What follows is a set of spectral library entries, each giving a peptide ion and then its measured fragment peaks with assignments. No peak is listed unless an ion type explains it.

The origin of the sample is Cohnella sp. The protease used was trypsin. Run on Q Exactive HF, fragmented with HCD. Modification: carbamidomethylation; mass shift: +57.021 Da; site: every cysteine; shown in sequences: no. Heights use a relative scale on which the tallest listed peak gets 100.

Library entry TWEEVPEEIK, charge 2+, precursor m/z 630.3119
102.055	14 = imm(E)
129.102	39 = y1-H2O
130.087	11 = y1-NH3
147.113	27 = y1
159.092	18 = imm(W)
260.140	100 = a2
260.197	11 = y2
288.135	66 = b2
356.148	18 = PEE internal
417.177	8 = b3
469.231	10 = PEEI internal
615.337	71 = y5
621.306	12 = precursor-H2O++
714.405	19 = y6
843.453	26 = y7
954.476	10 = y8-H2O
972.489	78 = y8
Certainty: 99%

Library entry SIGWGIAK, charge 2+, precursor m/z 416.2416
129.102	10 = y1-H2O
130.087	5 = y1-NH3
143.119	3 = IG-CO internal
147.113	9 = y1
159.091	3 = imm(W)
171.113	3 = IG internal
173.129	100 = a2
185.128	2 = IA internal
201.124	14 = b2
218.150	8 = y2
244.109	3 = GW internal
301.130	9 = GWG internal
331.236	2 = y3
388.256	9 = y4
414.213	3 = IGWG internal
574.339	4 = y5
631.357	51 = y6
Certainty: 99%

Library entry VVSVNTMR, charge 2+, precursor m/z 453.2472
159.113	6 = VS-CO internal
171.149	79 = a2
175.120	8 = y1
187.108	5 = VS internal
199.144	24 = b2
268.166	5 = b3-H2O
286.177	3 = b3
345.177	2 = y6-H2O++
367.235	2 = b4-H2O
400.221	2 = VSVN internal
407.207	2 = y3
504.224	2 = y4-NH3
521.250	12 = y4
620.318	7 = y5
690.327	2 = y6-NH3
707.351	100 = y6
806.420	9 = y7
Certainty: 99%

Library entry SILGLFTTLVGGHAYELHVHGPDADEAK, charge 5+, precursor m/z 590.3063
110.072	7 = imm(H)
120.082	39 = imm(F)
129.103	13 = y1-H2O
136.077	8 = imm(Y)
143.118	17 = LG-CO internal
147.114	10 = y1
171.114	6 = LG internal
173.129	100 = a2
199.181	6 = IL-CO internal
201.124	40 = b2
218.151	13 = y2
227.176	5 = IL internal
249.123	5 = FT internal
284.197	6 = ILG internal
314.209	6 = b3
347.192	6 = y3
519.750	6 = y10++
634.966	12 = y18+++
667.989	25 = y19+++
705.675	9 = y20+++
706.016	17 = y20+++ M+1
739.365	20 = y21+++
745.348	6 = y7
773.048	13 = y22+++
802.349	8 = y8
822.068	17 = y23+++
923.427	6 = y17++
939.417	11 = y9
951.951	18 = y18++
1001.468	11 = y19++
Certainty: 99%